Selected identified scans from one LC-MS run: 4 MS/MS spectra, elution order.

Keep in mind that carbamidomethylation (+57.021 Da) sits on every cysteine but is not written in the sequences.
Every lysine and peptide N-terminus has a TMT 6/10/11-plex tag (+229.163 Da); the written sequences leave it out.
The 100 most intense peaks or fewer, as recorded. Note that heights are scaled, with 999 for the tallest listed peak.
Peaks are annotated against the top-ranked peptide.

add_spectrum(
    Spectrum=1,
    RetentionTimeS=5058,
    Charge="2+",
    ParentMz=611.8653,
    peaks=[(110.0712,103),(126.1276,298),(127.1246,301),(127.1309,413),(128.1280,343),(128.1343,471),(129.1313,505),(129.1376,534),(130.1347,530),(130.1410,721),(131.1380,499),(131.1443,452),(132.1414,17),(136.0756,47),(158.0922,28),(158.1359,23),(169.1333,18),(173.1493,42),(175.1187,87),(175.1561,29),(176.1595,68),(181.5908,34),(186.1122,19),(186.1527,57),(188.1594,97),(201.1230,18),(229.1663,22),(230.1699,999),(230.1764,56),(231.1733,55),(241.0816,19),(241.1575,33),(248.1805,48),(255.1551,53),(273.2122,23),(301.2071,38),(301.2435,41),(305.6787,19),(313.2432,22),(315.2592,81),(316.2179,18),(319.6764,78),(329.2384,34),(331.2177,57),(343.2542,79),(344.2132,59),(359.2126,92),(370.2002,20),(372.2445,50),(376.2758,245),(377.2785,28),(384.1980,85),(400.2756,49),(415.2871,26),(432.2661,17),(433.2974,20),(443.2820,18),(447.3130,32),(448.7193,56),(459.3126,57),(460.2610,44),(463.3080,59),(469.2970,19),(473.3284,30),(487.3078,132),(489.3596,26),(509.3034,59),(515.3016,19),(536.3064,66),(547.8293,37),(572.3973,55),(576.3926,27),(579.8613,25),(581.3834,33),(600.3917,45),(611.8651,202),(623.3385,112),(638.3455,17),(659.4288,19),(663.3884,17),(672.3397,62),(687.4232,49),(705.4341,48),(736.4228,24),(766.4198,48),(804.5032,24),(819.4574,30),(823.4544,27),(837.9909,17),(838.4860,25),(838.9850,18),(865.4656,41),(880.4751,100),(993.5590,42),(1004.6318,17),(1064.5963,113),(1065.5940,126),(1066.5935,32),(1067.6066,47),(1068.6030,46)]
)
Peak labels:
y1: 376.2758
y2: 536.3064
y3: 623.3385
y4: 736.4228
y5: 823.4544
y6: 880.4751
b1: 343.2542
b2: 400.2756
b3: 487.3078
b4: 600.3917
b5: 687.4232
b3-H2O: 469.2970
a1: 315.2592
a3: 459.3126
a4: 572.3973
a5: 659.4288
precursor^2+: 611.8651
whole tag: 230.1699
reporter ion: 126.1276
reporter ion: 127.1246
reporter ion: 127.1309
reporter ion: 128.1280
reporter ion: 128.1343
reporter ion: 129.1313
reporter ion: 129.1376
reporter ion: 130.1347
reporter ion: 130.1410
reporter ion: 131.1380
reporter ion: 131.1443
reporter ion M+1: 132.1414
whole tag M+1: 231.1733
y1 M+1: 377.2785
Putative IDs:
1. LGSISCK 99%
Chemical formula: C47[13C]8H97N11[15N]2O15S; Share of listed intensity explained: 73%

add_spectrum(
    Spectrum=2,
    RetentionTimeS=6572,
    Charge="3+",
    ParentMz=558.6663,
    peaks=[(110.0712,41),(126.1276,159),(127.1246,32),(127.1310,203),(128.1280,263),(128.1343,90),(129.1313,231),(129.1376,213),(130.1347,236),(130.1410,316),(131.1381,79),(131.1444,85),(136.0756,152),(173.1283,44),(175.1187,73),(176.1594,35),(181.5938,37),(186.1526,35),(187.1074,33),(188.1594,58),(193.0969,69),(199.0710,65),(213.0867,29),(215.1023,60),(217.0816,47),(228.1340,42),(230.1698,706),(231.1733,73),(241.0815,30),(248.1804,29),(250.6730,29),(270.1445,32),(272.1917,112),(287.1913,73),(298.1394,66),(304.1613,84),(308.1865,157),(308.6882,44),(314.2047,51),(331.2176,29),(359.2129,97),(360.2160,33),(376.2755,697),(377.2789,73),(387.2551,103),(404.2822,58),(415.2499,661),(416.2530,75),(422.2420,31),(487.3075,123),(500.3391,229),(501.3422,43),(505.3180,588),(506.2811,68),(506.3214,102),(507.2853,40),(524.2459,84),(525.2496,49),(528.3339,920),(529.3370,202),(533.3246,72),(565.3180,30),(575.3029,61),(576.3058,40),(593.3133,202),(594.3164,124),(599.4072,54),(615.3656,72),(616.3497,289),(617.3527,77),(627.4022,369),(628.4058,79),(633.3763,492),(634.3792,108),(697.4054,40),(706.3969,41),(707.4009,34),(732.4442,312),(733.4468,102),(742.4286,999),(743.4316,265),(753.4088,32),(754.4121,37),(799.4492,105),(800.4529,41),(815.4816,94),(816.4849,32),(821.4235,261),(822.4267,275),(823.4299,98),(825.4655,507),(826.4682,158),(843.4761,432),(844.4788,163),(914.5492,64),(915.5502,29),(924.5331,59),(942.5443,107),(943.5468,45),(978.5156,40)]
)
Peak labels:
y1: 376.2755
y2: 505.3180
y3: 633.3763
y4: 732.4442
b1: 287.1913
b2: 415.2499
b3: 528.3339
b4: 627.4022
b5: 742.4286
b6: 843.4761
b7: 942.5443
y2-H2O: 487.3075
y3-H2O: 615.3656
y3-NH3: 616.3497
y3-H2O^2+: 308.1865
y6-H2O: 914.5492
y8-NH3^2+: 565.3180
b6-H2O: 825.4655
b7-H2O: 924.5331
a2: 387.2551
a3: 500.3391
a4: 599.4072
a6: 815.4816
VD-CO internal: 187.1074
DT-H2O internal: 199.0710
VD internal: 215.1023
DT internal: 217.0816
VQ internal: 228.1340
whole tag: 230.1698
reporter ion: 126.1276
reporter ion: 127.1246
reporter ion: 127.1310
reporter ion: 128.1280
reporter ion: 128.1343
reporter ion: 129.1313
reporter ion: 129.1376
reporter ion: 130.1347
reporter ion: 130.1410
reporter ion: 131.1381
reporter ion: 131.1444
whole tag M+1: 231.1733
y3-H2O^2+ M+1: 308.6882
y1 M+1: 377.2789
b2 M+1: 416.2530
a3 M+1: 501.3422
y2 M+1: 506.3214
b3 M+1: 529.3370
y3-NH3 M+1: 617.3527
b4 M+1: 628.4058
y3 M+1: 634.3792
y4 M+1: 733.4468
b5 M+1: 743.4316
a6 M+1: 816.4849
b6-H2O M+1: 826.4682
b6 M+1: 844.4788
y6-H2O M+1: 915.5502
b7 M+1: 943.5468
Putative IDs:
1. GQIVDTVVQEK 99%
Chemical formula: C68[13C]8H130N16[15N]2O23; Share of listed intensity explained: 80%

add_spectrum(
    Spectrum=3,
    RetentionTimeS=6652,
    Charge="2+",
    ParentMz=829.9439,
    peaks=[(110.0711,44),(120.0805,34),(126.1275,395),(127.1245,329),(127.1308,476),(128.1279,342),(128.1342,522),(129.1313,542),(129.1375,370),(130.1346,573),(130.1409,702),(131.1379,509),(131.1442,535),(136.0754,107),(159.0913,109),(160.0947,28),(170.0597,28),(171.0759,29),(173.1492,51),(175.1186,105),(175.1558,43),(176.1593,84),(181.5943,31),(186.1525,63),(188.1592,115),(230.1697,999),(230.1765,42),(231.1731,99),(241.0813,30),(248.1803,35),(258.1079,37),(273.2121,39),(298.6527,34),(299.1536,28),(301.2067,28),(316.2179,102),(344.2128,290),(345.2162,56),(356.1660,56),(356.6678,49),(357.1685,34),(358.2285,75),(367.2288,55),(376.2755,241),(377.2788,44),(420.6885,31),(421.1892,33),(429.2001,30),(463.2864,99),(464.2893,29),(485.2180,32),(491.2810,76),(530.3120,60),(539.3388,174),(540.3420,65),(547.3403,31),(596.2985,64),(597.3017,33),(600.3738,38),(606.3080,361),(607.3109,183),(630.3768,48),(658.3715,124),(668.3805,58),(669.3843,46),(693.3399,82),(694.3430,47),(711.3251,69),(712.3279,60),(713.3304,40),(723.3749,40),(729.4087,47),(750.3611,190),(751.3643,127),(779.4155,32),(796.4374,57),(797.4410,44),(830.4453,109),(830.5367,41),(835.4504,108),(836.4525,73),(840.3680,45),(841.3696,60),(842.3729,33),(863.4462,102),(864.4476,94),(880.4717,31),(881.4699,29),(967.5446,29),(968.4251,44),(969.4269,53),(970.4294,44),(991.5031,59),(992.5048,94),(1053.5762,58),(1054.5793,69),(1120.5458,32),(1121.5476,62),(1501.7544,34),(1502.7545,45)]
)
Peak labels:
y1: 376.2755
y2: 539.3388
y3: 668.3805
y4: 796.4374
y7: 1053.5762
b1: 344.2128
b2: 491.2810
b3: 606.3080
b4: 693.3399
b5: 750.3611
b6: 863.4462
b7: 991.5031
b8: 1120.5458
y4-NH3: 779.4155
a1: 316.2179
a2: 463.2864
a6: 835.4504
F immonium: 120.0805
Y immonium: 136.0754
whole tag: 230.1697
reporter ion: 126.1275
reporter ion: 127.1245
reporter ion: 127.1308
reporter ion: 128.1279
reporter ion: 128.1342
reporter ion: 129.1313
reporter ion: 129.1375
reporter ion: 130.1346
reporter ion: 130.1409
reporter ion: 131.1379
reporter ion: 131.1442
whole tag M+1: 231.1731
b1 M+1: 345.2162
y1 M+1: 377.2788
a2 M+1: 464.2893
y2 M+1: 540.3420
b3 M+1: 607.3109
y3 M+1: 669.3843
b4 M+1: 694.3430
b5 M+1: 751.3643
y4 M+1: 797.4410
a6 M+1: 836.4525
b6 M+1: 864.4476
y7 M+1: 1054.5793
Putative IDs:
1. NFDSGLQEYK 99%
Chemical formula: C69[13C]8H117N15[15N]2O23; Share of listed intensity explained: 77%; Taxon: Sus scrofa

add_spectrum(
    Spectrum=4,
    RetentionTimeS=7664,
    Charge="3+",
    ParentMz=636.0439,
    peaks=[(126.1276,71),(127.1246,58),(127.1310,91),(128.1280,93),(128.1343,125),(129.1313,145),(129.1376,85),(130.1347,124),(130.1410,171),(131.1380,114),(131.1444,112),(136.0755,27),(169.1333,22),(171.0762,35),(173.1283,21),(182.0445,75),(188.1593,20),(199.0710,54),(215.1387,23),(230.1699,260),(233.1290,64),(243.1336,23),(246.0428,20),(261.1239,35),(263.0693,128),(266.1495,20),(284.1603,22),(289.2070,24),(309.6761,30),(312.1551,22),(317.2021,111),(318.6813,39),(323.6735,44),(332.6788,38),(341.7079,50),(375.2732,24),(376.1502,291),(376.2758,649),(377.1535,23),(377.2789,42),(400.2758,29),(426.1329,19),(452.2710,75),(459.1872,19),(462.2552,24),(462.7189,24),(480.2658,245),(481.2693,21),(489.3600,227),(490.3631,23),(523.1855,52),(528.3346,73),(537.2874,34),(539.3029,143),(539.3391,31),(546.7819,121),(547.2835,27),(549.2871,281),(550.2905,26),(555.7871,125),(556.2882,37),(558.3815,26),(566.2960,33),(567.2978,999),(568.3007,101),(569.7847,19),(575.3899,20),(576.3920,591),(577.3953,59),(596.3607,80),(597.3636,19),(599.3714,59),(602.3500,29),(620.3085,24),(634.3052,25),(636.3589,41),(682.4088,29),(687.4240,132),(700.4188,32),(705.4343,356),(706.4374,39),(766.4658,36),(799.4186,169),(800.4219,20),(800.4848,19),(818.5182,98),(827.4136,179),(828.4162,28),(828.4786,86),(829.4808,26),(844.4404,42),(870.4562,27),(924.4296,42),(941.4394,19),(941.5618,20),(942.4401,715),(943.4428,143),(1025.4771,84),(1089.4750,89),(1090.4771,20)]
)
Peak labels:
y1: 376.2758
y2: 539.3391
y3: 596.3607
y5: 766.4658
b2: 400.2758
b3: 528.3346
b4: 599.3714
b5: 700.4188
b6: 828.4786
b7: 941.5618
b5-H2O: 682.4088
a6: 800.4848
Y immonium: 136.0755
whole tag: 230.1699
reporter ion: 126.1276
reporter ion: 127.1246
reporter ion: 127.1310
reporter ion: 128.1280
reporter ion: 128.1343
reporter ion: 129.1313
reporter ion: 129.1376
reporter ion: 130.1347
reporter ion: 130.1410
reporter ion: 131.1380
reporter ion: 131.1444
y1 M+1: 377.2789
y3 M+1: 597.3636
b6 M+1: 829.4808
Putative IDs:
1. GLQATQLAQGLGYK 90%
Chemical formula: C80[13C]8H146N20[15N]2O24; Share of listed intensity explained: 28%
Another precursor seems to contribute: SYSPYDM(ox)LESIK, charge 3, m/z 636.33; its peaks: b2 480.2658, y2 489.3600, b3 567.2978, y3 576.3920, y4 705.4343, y5 818.5182, b5 827.4136, b6 942.4401, b7 1089.4750

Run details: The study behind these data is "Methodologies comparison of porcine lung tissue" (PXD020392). The sample was prepared from Sus scrofa domesticus. Experimental condition: material: lung tissue; tmt mix: control and hydrogen sulfide inhalation lung samples; fraction: fraction 4. Peptides were generated by digestion with trypsin. Data were collected with HCD fragmentation on Orbitrap Fusion Lumos.